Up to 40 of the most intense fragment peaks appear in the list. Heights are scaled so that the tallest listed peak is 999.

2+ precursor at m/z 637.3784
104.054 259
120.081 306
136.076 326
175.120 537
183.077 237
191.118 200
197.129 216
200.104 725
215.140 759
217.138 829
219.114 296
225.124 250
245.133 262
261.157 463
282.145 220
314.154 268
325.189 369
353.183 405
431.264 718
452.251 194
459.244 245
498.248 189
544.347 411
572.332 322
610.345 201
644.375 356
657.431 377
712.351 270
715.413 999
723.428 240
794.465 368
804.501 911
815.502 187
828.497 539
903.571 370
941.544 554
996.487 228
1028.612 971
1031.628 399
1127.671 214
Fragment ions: 261.16: y(3); 431.26: y(5); 544.35: y(6); 657.43: y(7); 804.50: y(8); 903.57: y(9); 1031.63: y(11); 225.12: b(2)-H2O; 282.15: b(3)-H2O; 353.18: b(4)-H2O; 452.25: b(5)-H2O; 215.14: a(2); 120.08: immonium F
Top hit: ELGAVFLIGIGGK
Estimated confidence: 0.99
Next best: none
Molecular formula: C60H100N14O16
Monoisotopic mass: 1272.7442 Da
Error: -1.5 ppm
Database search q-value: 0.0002
Protein match: Aspartate--ammonia ligase (asnA, A0AB37VLY0)
Species: Enterobacter cloacae
Order taken from the database: E1-L2, G3-A4, G9-I10, G11-K13

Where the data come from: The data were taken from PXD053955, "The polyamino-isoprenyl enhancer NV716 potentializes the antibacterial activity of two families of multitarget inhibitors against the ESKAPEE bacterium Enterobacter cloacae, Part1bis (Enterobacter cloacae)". The origin of the sample is Enterobacter cloacae. Experimental condition: strain: ATCC 23355; material: cell lysate; extract: streptavidin enrichment of click-labelled proteins. Digestion of the proteins employed trypsin. The instrument was Q Exactive Plus. The software merged each recognised isotope cluster into one peak at charge 1.